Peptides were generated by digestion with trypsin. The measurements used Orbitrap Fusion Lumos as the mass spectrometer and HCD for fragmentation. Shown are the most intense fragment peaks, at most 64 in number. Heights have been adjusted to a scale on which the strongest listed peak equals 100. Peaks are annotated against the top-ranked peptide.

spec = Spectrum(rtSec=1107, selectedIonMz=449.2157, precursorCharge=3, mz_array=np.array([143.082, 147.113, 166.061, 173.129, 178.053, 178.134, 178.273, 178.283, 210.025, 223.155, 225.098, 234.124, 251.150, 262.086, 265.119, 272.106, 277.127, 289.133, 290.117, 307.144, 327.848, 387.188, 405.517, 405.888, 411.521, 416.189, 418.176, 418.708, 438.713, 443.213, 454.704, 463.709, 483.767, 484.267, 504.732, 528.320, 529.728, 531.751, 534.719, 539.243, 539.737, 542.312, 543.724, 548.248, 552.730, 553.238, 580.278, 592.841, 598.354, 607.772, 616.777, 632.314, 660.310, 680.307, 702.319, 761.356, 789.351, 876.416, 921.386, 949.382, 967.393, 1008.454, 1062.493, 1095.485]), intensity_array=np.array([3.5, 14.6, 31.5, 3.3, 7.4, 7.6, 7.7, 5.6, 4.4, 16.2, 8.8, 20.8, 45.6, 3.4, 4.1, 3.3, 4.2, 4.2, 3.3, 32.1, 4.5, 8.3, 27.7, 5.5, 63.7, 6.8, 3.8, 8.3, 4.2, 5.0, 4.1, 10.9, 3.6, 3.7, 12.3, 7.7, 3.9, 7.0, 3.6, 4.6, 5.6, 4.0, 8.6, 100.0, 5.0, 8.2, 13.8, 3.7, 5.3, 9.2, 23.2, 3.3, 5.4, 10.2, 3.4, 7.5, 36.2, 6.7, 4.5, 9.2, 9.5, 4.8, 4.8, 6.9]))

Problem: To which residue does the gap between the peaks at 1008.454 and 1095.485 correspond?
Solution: The gap is 87.031, which matches serine (S), residue mass 87.032.

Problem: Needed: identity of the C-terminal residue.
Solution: Lysine, K.

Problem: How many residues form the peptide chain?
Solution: Peptide length = 11 residues.

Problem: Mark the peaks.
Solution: y1+ +K at 147.113 | y2+ +C[Carbamidomethyl] at 307.144 | y5+ +PFE at 680.307 | y6++ +R at 418.708 | y8+ +GD at 1008.454 | y8++ at 504.732 | y9+ +S at 1095.485 | y9++ at 548.248 | y10++ +H at 616.777 | y10+++ at 411.521 | b2+ +IH at 251.150 | y2-H2O+ at 289.133 | y2-NH3+ at 290.117 | y3-H2O+ at 418.176 | y9-H2O++ at 539.243 | y9-NH3++ at 539.737 | y10-H2O++ at 607.772 | a2+ at 223.155 | precursor-H2O+++ at 443.213 | int. HS at 225.098 | int. SGDR at 416.189

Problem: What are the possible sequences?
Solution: IHSGDRPFEC[Carbamidomethyl]K
Chance of being right: 0.99